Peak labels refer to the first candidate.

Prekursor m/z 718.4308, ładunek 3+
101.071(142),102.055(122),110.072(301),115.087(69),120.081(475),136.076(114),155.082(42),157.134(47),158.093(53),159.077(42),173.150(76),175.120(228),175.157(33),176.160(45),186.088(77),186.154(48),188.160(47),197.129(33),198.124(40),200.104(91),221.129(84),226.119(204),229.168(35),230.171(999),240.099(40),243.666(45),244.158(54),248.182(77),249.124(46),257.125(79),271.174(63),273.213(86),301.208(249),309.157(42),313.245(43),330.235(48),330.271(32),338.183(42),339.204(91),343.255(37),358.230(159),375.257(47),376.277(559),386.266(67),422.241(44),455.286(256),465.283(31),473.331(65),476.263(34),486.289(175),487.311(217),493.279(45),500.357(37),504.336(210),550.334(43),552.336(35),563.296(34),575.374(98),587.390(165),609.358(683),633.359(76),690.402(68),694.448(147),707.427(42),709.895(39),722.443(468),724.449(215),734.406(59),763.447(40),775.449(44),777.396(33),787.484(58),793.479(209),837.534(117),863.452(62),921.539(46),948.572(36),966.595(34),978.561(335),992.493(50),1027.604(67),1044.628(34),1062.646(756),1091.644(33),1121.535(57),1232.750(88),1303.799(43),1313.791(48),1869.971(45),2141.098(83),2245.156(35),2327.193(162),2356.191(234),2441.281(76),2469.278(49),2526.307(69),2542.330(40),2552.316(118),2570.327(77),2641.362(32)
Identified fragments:
* 175.120 = y1 +R
* 500.357 = y4 +LVL
* 587.390 = y5 +S
* 724.449 = y6 +H
* 837.534 = y7 +L
* 1062.646 = y9 +PQ
* 1232.750 = y11 +GL
* 301.208 = b1 +(tmt)-A
* 455.286 = b3 +PG
* 552.336 = b4 +P
* 609.358 = b5 +G
* 722.443 = b6 +L
* 793.479 = b7 +A
* 921.539 = b8 +Q
* 978.561 = b9 +G
* 1091.644 = b10 +L
* 158.093 = y1-NH3
* 271.174 = y2-NH3
* 707.427 = y6-NH3
* 948.572 = y8-NH3
* 1044.628 = y9-H2O
* 273.213 = a1
* 694.448 = a6
* 257.125 = AQG internal
* 309.157 = PGPG internal
* 338.183 = LHS internal
* 339.204 = LPQ internal
* 422.241 = PGPGL internal
* 476.263 = PQLH internal
* 493.279 = PGPGLA internal
* 563.296 = PQLHS internal
* 101.071 = imm Q
* 110.072 = imm H
* 230.171 = tag ion
Peptide call: (tmt)-APGPGLAQGLPQLHSLVLR
Certainty: high
Modified residues: a TMT 6/10/11-plex tag on the N-terminus; Elemental formula: C95[13C]4H166N27[15N]O25; Theoretical neutral mass: 2152.2683 Da; Mass error: +1.0 ppm; Backbone bonds with an ion: 14 of 18; Protein: Leucine-rich repeat-containing protein 47 (LRRC47, Q8N1G4); Position in protein: 65-83; Order taken from the database: P2-G3, P11-Q12, L16-L18

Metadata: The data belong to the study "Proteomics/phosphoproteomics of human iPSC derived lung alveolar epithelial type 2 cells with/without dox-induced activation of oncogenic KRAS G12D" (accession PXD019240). Taxon: Homo sapiens. Conditions of this sample: strain: iPSC line with NKX2-1 GFP and SFTPC tdTomato reporters; material: iPSC-derived alveolar epithelial type 2 cells; genotype: doxycycline-inducible KRAS G12D in AAVS1; extract: whole proteome; tmt mix: doxycycline vs vehicle. Proteolytic enzyme: trypsin. Data acquired on Q Exactive HF-X. Fragment peaks have been charge-reduced to 1+ wherever their charge could be determined.